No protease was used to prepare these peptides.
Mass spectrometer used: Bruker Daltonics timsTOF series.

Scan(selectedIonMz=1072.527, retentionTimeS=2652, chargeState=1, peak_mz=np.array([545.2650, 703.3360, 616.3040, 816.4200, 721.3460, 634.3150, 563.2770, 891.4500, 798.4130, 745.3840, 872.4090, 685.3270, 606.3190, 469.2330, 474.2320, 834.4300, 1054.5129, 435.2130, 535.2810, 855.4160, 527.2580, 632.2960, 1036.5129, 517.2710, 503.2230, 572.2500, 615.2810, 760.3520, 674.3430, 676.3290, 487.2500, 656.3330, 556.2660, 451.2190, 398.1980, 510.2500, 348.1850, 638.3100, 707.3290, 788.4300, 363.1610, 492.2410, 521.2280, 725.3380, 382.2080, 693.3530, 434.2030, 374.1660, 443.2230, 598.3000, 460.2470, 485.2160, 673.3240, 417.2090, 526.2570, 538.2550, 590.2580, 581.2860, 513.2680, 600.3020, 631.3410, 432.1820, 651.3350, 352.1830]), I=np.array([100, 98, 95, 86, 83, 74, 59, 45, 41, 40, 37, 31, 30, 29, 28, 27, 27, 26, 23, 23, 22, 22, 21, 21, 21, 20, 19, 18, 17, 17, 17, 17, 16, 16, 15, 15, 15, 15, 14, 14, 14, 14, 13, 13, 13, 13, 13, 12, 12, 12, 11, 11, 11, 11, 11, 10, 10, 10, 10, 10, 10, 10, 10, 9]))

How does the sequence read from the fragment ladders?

The precursor's neutral mass is 1071.520 Da, given m/z 1072.527 and charge 1+.

Reading from the C-terminal end, the y series starts at water plus a proton (19.018):
y? 352.1830: +333.1652 = a gap that fits F + W (order open)
y? 510.2500: +158.0670 = a gap that fits A + S, or G + T (order open)
y? 581.2860: +71.0360 = A
y? 638.3100: +57.0240 = G
y? 725.3380: +87.0280 = S
y? 872.4090: +147.0710 = F
Delta (MH+ - last y): 200.12 = a gap that fits L/I + S, or T + V (order open)

Here is the b series, read from the N-terminus and starting from a proton (1.007):
b? 348.1850: +347.1777 = a stretch that the mass alone does not identify
b? 435.2130: +87.0280 = S
b? 492.2410: +57.0280 = G
b? 563.2770: +71.0360 = A
b? 634.3150: +71.0380 = A
b? 721.3460: +87.0310 = S
b? 834.4300: +113.0840 = L/I
b? 891.4500: +57.0200 = G
From the last b ion to the whole peptide (MH+ - H2O): 163.07 = Y

Partial sequence: <gap 200.12>FSGAASLGY. Leu and Ile weigh the same, so both are written L.

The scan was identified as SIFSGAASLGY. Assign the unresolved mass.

200.12 Da is SI, whose residues add up to 200.116.
Peptide mass: 1071.524 Da (calculated).

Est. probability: 99%
Interpreted peaks:
mz,ion
348.1850,b3
352.1830,y3
363.1610,int. FSGA
435.2130,b4
474.2320,b5-H2O
492.2410,b5
510.2500,y5
535.2810,a6
545.2650,b6-H2O
563.2770,b6
581.2860,y6
606.3190,a7
616.3040,b7-H2O
634.3150,b7
638.3100,y7
693.3530,a8
703.3360,b8-H2O
707.3290,y8-H2O
721.3460,b8
725.3380,y8
816.4200,b9-H2O
834.4300,b9
872.4090,y9
891.4500,b10
1054.5129,parent-H2O